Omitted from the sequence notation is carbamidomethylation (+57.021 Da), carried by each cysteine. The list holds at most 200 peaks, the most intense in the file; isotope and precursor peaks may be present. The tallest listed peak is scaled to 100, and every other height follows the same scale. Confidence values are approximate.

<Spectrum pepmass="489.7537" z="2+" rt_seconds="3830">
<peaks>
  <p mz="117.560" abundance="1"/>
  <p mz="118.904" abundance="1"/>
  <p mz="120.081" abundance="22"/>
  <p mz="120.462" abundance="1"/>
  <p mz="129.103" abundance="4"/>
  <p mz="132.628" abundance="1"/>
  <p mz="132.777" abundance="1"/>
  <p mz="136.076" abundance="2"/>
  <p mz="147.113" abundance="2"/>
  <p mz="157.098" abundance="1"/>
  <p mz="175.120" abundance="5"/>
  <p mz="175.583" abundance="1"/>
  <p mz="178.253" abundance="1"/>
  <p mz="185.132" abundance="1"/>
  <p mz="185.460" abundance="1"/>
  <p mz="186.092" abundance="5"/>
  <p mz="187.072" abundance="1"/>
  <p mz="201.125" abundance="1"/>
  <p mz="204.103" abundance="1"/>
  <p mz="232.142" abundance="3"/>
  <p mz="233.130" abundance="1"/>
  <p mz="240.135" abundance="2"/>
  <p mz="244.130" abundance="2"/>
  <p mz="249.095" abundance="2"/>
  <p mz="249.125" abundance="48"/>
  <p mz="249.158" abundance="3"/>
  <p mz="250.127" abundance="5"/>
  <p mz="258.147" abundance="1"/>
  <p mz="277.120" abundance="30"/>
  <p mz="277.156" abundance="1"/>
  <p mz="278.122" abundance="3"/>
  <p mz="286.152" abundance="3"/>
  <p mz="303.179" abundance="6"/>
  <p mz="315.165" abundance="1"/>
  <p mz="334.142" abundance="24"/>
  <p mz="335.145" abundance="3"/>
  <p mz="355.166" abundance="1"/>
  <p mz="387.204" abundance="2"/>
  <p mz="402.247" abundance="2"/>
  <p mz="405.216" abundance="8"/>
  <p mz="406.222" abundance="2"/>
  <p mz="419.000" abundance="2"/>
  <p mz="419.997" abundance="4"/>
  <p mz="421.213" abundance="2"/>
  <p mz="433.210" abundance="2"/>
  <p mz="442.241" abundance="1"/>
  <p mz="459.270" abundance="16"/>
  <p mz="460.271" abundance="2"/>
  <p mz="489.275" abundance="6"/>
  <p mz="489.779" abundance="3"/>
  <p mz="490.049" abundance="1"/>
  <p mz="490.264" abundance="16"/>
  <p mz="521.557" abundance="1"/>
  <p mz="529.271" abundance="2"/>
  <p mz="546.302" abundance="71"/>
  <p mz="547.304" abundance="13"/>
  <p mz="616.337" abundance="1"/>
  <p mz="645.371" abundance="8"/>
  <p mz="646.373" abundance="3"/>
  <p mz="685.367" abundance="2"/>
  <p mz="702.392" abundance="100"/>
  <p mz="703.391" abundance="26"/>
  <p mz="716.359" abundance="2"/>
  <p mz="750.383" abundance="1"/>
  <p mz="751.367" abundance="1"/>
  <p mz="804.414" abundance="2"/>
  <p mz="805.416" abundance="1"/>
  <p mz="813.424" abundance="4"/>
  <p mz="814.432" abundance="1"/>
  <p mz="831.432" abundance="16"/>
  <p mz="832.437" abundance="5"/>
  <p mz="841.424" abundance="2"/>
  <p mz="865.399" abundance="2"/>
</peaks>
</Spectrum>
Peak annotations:
175.120 → y1 +R
232.142 → y2 +G
303.179 → y3 +A
402.247 → y4 +V
459.270 → y5 +G
546.302 → y6 +S
645.371 → y7 +V
702.392 → y8 +G
831.432 → y9 +E
277.120 → b2 +FE
334.142 → b3 +G
433.210 → b4 +V
286.152 → y3-17
442.241 → y5-17
529.271 → y6-17
685.367 → y8-17
813.424 → y9-18
249.125 → a2
405.216 → a4
129.103 → int GV-28
157.098 → int GV
187.072 → int EG
244.130 → int GVS
315.165 → int SGVA
120.081 → F immonium
250.127 → a2 M+1
278.122 → b2 M+1
335.145 → b3 M+1
406.222 → a4 M+1
460.271 → y5 M+1
547.304 → y6 M+1
646.373 → y7 M+1
703.391 → y8 M+1
814.432 → y9-18 M+1
832.437 → y9 M+1
Interpretation: FEGVSGVAGR, 0.99
Elemental formula: C42H67N13O14
Precursor error: -0.2 ppm
Bonds covered: 9 of 9
Order not fixed by the main ion series: none

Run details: The biological source of the sample is Caenorhabditis elegans. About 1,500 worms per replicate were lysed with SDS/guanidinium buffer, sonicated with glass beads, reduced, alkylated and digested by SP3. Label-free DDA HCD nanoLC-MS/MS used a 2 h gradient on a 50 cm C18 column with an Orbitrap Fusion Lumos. Conditions of this sample: material: whole body; genotype: wild type; treatment: Pseudomonas lurida MYb11; time: 12 h post L4 (young adult); medium: peptone-free medium plates. Protease used: trypsin. Instrument: Orbitrap Fusion Lumos, HCD.